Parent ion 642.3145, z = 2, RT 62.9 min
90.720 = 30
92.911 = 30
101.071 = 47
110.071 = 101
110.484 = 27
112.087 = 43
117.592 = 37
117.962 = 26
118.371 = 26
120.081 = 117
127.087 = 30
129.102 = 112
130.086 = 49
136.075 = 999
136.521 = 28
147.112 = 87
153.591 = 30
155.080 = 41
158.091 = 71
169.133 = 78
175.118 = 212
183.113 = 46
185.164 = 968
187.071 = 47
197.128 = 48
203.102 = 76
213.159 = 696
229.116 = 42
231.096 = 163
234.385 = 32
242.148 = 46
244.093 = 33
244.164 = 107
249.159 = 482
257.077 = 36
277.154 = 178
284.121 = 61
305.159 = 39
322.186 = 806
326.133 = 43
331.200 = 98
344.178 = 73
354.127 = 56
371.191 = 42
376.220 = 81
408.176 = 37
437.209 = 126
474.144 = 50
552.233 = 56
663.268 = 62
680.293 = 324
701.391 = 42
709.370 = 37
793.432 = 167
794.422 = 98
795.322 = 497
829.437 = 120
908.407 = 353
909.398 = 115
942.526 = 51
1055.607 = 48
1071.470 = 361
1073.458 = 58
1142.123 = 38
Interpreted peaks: {"Y immonium": 136.075, "a2": 185.164, "y2": 322.186, "b2": 213.159, "y6": 795.322, "internal LY-CO": 249.159, "y8": 1071.470, "y7": 908.407, "y5": 680.293, "y1": 175.118, "internal LY": 277.154, "y3": 437.209, "F immonium": 120.081, "b3": 376.220, "y1-NH3": 158.091, "y5-NH3": 663.268, "y4": 552.233, "internal DQDD": 474.144, "Q immonium": 101.071, "R-NH3 immonium": 112.087, "internal ID": 229.116, "y2-NH3": 305.159, "internal DQ": 244.093}
Leading candidate: VLYIDQDDFR
Match confidence: 0.99
Theoretical neutral mass: 1282.6194 Da | Precursor mass error: -3.8 ppm | Intensity explained: 73% | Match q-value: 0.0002 | From protein: Glutamine--tRNA ligase (glnS, A0A0K2GIC4) | Position in protein: 389-398 | Species: Nitrospira moscoviensis | Stretches of unproven order: V1-L2

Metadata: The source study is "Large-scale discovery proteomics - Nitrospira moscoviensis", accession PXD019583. The sample is from Nitrospira moscoviensis. Experimental condition: run type: fraction series; strain: M-1; genome: NZ_CP011801.1; material: cells; medium: NOB mineral salts medium with nitrite; setting: membrane bioreactor, steady state; extract: soluble protein fraction, high pH reversed-phase fractionated; fraction: high pH fraction 3. Digestion of the proteins employed trypsin. Data were collected on Q Exactive.